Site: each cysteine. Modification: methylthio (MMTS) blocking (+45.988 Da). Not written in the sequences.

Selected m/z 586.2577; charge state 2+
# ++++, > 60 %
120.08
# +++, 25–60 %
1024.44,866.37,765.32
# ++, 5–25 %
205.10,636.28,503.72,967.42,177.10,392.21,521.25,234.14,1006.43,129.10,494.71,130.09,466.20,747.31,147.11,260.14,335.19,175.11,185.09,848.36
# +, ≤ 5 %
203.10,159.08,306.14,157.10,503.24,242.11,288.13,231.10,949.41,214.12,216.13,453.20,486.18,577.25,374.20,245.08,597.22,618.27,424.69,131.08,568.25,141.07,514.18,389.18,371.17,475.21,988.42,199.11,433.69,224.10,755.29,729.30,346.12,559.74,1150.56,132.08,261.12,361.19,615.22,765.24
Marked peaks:
120.08: F immonium
1024.44: y10
866.37: y8
765.32: y7
205.10: b2
636.28: y6
503.72: y10-H2O 2+
967.42: y9
177.10: a2
392.21: y4
521.25: y5
234.14: y2
1006.43: y10-H2O
129.10: y1-H2O
130.09: y1-NH3
747.31: y7-H2O
147.11: y1
335.19: y3
175.11: TT-CO internal
185.09: TT-H2O internal
848.36: y8-H2O
203.10: TT internal
159.08: GT internal
306.14: b3
503.24: y5-H2O
288.13: b3-H2O
231.10: TE internal
949.41: y9-H2O
216.13: y2-H2O
577.25: parent-H2O 2+
374.20: y4-H2O
245.08: ED internal
618.27: y6-H2O
424.69: y8-H2O 2+
131.08: GT-CO internal
141.07: GT-H2O internal
389.18: b4-H2O
475.21: y9-H2O 2+
433.69: y8 2+
346.12: TED internal
Match: FGTTEDEGTSK
Certainty: 99%
Bond coverage: 10 of 10; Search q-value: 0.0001; Order not shown by the fragments: none

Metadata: The sample was prepared from Marchantia polymorpha. The digest was prepared with trypsin. Tandem mass spectra were obtained on Orbitrap Exploris 480 by means of HCD fragmentation.